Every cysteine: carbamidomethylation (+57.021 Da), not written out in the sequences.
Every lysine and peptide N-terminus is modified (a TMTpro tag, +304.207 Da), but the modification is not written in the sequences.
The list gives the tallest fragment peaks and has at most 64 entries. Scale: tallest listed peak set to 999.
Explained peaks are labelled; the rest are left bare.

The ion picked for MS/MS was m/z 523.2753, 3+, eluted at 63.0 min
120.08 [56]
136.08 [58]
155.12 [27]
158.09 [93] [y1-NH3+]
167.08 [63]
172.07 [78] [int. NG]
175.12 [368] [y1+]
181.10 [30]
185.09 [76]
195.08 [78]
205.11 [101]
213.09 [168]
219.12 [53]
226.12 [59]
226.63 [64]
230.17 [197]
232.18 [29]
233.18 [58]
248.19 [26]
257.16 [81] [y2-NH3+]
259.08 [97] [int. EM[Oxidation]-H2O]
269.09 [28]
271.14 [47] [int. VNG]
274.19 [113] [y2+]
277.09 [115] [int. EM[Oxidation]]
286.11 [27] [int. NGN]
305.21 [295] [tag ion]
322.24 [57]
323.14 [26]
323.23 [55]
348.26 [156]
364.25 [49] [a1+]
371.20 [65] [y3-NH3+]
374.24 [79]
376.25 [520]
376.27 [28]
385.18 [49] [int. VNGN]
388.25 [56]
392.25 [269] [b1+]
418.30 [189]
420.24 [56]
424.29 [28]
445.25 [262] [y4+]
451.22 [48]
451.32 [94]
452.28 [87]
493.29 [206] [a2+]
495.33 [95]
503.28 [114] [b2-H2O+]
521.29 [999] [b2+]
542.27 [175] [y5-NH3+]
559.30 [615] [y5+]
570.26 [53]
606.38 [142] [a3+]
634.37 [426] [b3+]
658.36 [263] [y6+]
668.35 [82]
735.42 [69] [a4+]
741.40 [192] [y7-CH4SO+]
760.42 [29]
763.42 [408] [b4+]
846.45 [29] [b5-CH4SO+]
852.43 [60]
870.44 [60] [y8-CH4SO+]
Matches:
* SELEM[Oxidation]VNGNVR (prob. 99%)
Mods: oxidation on M5
Chemical formula: C58[13C]7H111N17[15N]2O23S
Calculated mass: 1566.7996 Da
Mass error: +2.8 ppm
Matched intensity: 66%
Protein's organism: Rattus norvegicus
Order not fixed by the main ion series: G8-N9

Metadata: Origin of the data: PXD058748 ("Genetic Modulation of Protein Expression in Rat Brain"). Species sampled: Rattus norvegicus. Conditions of this sample: material: whole brain. Enzyme: trypsin. Instrument: Orbitrap Fusion, HCD.